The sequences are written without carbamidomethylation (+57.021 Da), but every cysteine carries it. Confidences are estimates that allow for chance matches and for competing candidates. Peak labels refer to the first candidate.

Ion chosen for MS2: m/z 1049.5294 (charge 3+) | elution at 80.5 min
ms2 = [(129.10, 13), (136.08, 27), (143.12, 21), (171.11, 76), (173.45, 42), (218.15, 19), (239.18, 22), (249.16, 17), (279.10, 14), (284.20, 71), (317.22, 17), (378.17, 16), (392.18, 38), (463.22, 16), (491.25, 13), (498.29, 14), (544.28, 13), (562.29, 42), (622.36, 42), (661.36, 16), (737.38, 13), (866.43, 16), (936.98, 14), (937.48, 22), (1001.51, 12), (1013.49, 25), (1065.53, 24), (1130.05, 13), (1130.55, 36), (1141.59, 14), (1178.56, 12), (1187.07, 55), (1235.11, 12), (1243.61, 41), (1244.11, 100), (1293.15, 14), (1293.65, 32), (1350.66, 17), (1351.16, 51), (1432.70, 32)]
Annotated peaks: 218.15 (y2 +AK); 317.22 (y3 +V); 622.36 (y6 +TGF); 737.38 (y7 +D); 866.43 (y8 +E); 1013.49 (y9 +F); 1141.59 (y10 +K); 936.98 (y16 2+); 1065.53 (y18 2+ +EQ); 1130.05 (y19 2+ +E); 1187.07 (y20 2+ +N); 1243.61 (y21 2+ +L); 1293.15 (y22 2+ +V); 1350.66 (y23 2+ +D); 171.11 (b2 +VA); 284.20 (b3 +L); 562.29 (b5 +YD); 661.36 (b6 +V); 129.10 (y1-H2O); 1178.56 (y20-NH3 2+); 1235.11 (y21-NH3 2+); 544.28 (b5-H2O); 143.12 (a2); 279.10 (YD internal); 378.17 (YDV internal); 392.18 (LYD internal); 463.22 (ALYD internal); 491.25 (LYDV internal); 136.08 (imm Y); 937.48 (y16 2+ 13C); 1244.11 (y21 2+ 13C); 1293.65 (y22 2+ 13C); 1351.16 (y23 2+ 13C)
Interpretation: VALYDVLNEEQYQALQQKFEDTGFVAK
Match confidence: very high
Modified residues: none; Monoisotopic mass: 3145.5608 Da; Precursor error: +1.8 ppm; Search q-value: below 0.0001; From protein: DNA-directed RNA polymerase subunit beta' (rpoC, A0AA86AKX5); Protein's organism: Sulfurospirillum multivorans; Neutral mass: 3145.566 Da; Order not shown by the fragments: V1-A2, E10-Q11, Y12-Q17, T22-F24, A26-K27

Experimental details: Species listed for the study: Sulfurospirillum multivorans and Sulfurospirillum cavolei NBRC 109482. Sample details: material: cells; extract: crude extract, short SDS gel cleanup. Protease used: trypsin. How were the spectra acquired? On Orbitrap Fusion, using HCD.